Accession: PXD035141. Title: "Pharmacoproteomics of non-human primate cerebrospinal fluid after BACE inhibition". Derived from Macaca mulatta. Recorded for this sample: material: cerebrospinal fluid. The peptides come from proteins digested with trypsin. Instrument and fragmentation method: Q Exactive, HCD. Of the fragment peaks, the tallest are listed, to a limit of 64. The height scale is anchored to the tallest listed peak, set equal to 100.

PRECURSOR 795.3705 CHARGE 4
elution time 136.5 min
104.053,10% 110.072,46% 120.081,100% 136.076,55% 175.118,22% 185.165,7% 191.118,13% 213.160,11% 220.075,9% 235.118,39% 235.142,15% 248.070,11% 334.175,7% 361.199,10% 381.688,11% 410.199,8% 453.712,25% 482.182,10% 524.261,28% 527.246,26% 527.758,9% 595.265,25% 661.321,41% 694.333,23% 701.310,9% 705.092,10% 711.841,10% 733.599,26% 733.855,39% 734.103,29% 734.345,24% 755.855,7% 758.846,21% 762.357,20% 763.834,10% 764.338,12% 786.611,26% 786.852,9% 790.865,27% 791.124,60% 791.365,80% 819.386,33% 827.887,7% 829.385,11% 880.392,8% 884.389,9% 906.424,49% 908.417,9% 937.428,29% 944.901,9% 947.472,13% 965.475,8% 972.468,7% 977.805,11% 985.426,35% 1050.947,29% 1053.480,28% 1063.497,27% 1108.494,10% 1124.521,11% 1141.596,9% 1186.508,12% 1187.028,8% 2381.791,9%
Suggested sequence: C[Carbamidomethyl]SPHLVLSALMSDNHGATYAFSGTHYWR [secure]
Elemental formula: C141H204N40O41S2 | Calculated mass: 3177.4549 Da | Intensity explained: 82% | Bonds covered: 19 of 27 | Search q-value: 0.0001 | Precursor neutral mass: 3177.453 Da
Peak annotations: imm M at 104.053, imm H at 110.072, imm F at 120.081, imm Y at 136.076, y1 at 175.118, LV-28 internal at 185.165, LV internal at 213.160, a2 at 220.075, PH internal at 235.118, b2 at 248.070, y2 at 361.199, y5^2 at 381.688, y6^2 at 410.199, y7^2 at 453.712, b4 at 482.182, y3 at 524.261, y8^2 at 527.246, b5 at 595.265, y4 at 661.321, b6 at 694.333, y26^4 at 733.599, y26^4 13C at 733.855, y26^4 13C2 at 734.103, y13^2 at 758.846, y5 at 762.357, precursor-18^4 at 790.865, precursor-17^4 at 791.124, y21^3 at 791.365, y6 at 819.386, y15^2 at 884.389, y7 at 906.424, b18-18^2 at 937.428, b9-18 at 947.472, b9 at 965.475, y26^3 at 977.805, y17^2 at 985.426, y18^2 at 1050.947, y8 at 1053.480, b20^2 at 1063.497, y9 at 1124.521, y21^2 at 1186.508